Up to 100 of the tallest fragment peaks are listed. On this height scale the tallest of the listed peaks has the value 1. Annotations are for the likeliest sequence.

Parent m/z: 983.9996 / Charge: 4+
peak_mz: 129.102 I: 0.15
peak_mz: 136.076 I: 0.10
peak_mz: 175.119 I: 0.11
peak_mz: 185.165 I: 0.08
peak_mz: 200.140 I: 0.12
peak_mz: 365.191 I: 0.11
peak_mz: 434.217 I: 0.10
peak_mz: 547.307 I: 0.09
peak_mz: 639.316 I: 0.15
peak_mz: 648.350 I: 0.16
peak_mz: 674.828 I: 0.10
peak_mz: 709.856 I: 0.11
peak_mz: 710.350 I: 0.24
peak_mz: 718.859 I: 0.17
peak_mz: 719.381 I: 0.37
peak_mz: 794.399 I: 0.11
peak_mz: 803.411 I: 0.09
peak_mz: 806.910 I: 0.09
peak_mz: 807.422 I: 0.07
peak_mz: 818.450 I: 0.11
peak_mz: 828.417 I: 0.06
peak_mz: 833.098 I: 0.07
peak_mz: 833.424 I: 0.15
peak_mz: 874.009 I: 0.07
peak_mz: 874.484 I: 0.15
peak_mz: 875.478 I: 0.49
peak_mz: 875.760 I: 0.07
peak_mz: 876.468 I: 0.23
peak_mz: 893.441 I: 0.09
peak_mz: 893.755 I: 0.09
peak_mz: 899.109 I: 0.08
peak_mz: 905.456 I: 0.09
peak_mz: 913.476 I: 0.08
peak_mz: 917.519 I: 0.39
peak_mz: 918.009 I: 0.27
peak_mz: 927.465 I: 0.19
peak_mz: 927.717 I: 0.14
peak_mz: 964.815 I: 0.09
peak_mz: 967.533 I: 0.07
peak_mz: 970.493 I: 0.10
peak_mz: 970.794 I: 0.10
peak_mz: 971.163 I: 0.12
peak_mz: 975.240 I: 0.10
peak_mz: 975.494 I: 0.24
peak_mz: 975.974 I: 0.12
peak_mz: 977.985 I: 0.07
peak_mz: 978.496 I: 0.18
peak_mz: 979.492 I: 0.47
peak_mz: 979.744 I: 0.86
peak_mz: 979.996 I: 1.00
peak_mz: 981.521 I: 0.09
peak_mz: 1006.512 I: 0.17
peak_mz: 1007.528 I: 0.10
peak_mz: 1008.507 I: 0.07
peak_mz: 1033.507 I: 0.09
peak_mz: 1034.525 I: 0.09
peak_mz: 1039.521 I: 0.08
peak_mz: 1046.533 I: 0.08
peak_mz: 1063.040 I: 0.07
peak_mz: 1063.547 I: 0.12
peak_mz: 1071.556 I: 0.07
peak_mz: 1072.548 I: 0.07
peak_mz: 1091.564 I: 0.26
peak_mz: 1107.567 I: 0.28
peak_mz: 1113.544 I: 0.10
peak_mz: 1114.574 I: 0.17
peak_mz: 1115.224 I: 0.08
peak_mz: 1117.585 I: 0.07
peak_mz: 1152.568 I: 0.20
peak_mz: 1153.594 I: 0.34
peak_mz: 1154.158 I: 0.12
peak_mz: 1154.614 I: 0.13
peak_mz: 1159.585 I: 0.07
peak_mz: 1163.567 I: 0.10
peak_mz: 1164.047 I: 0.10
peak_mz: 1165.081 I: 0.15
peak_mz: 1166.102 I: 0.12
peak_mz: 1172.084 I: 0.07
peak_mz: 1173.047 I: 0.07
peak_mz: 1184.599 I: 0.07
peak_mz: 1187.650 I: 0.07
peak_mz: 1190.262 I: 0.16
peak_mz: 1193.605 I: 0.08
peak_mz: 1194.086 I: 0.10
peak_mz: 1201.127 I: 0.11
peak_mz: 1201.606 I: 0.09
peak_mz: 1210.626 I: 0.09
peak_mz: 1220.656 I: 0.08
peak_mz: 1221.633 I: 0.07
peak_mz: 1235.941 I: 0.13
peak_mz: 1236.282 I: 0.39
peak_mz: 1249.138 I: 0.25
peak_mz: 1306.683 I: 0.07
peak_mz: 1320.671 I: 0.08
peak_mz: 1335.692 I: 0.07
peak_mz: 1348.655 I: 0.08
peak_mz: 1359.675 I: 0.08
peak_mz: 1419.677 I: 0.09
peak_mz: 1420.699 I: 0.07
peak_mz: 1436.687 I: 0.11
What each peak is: 175.119 y1 | 434.217 y4 | 547.307 y5 | 648.350 y6 | 719.381 y7 | 818.450 y8 | 875.478 y9 | 1006.512 y10 | 1107.567 y11 | 1220.656 y12 | 977.985 y19++ | 1034.525 y20++ | 1063.040 y21++ | 1091.564 y22++ | 1165.081 y23++ | 1249.138 y25++ | 1033.507 y31+++ | 1152.568 y34+++ | 1190.262 y35+++ | 1235.941 y36+++ | 365.191 b3 | 1436.687 b13 | 718.859 b13++ | 1172.084 b22++ | 639.316 b11-NH3++ | 1348.655 b12-NH3 | 674.828 b12-NH3++ | 1419.677 b13-NH3 | 709.856 b13-H2O++ | 710.350 b13-NH3++ | 794.399 b15-NH3++ | 1113.544 b21-H2O++ | 1163.567 b22-NH3++ | 200.140 a2 | 979.492 p-H2O++++ | 979.744 p-NH3++++ | 979.996 p-NH3++++ isotope | 1063.547 y21++ isotope | 1236.282 y36+++ isotope
Ranked matches:
  QVHLDELTRSDAAPAFGGIENVPTTAITMGVATIMGAR with a sodium ion in place of a proton (+21.982 Da) (unlocalised), 90%

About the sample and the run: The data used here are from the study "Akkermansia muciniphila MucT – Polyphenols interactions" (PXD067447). The sample comes from Akkermansia muciniphila ATCC BAA-835. Conditions of this sample: strain: MucT (ATCC BAA-835); material: cells; medium: basal medium; treatment: vehicle control; time: 21 h. Digested with trypsin. These are HCD spectra acquired on Orbitrap Exploris 480.